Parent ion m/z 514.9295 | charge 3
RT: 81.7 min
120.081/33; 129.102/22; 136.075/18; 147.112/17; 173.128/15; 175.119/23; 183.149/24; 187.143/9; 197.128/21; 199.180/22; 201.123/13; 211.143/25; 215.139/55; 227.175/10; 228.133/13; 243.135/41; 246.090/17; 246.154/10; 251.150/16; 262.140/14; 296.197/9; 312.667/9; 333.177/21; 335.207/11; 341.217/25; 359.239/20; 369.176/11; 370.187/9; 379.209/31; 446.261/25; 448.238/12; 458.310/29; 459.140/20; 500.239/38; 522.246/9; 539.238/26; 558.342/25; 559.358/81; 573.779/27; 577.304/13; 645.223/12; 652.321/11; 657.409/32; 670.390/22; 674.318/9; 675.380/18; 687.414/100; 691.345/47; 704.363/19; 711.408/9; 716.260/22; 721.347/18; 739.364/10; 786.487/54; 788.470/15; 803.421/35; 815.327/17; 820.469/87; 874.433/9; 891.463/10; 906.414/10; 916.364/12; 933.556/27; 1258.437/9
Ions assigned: 147.112 -> y1, 262.140 -> y2, 333.177 -> y3, 446.261 -> y4, 577.304 -> y5, 691.345 -> y6, 891.463 -> y8, 251.150 -> b2, 379.209 -> b3, 539.238 -> b4, 652.321 -> b5, 739.364 -> b6, 370.187 -> b6^2, 129.102 -> y1-18, 674.318 -> y6-17, 874.433 -> y8-17, 573.779 -> y10-18^2, 721.347 -> b6-18
Possible peptides:
1. IHQC(cam)ISINMLADK, 0.99
Mods: carbamidomethylation on C4
Molecular formula: C65H111N19O20S2
Theoretical neutral mass: 1541.7694 Da
Share of listed intensity explained: 23%
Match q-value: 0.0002
Protein match: Eukaryotic translation initiation factor 3 subunit E (EIF3E, P60228)
Observed mass: 1541.767 Da
Order taken from the database: I1-H2
Probable co-eluting peptide: ELVQTVLAR, 2+, precursor 514.81. Ions: 175.119 -> y1, 243.135 -> b2, 246.154 -> y2, 359.239 -> y3, 458.310 -> y4, 559.358 -> y5, 687.414 -> y6, 786.487 -> y7

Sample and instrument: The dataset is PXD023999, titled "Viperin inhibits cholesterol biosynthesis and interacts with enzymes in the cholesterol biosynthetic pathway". The sample material stems from Homo sapiens. Proteins were proteolysed with trypsin. Mass spectrometer Orbitrap Fusion, fragmentation HCD.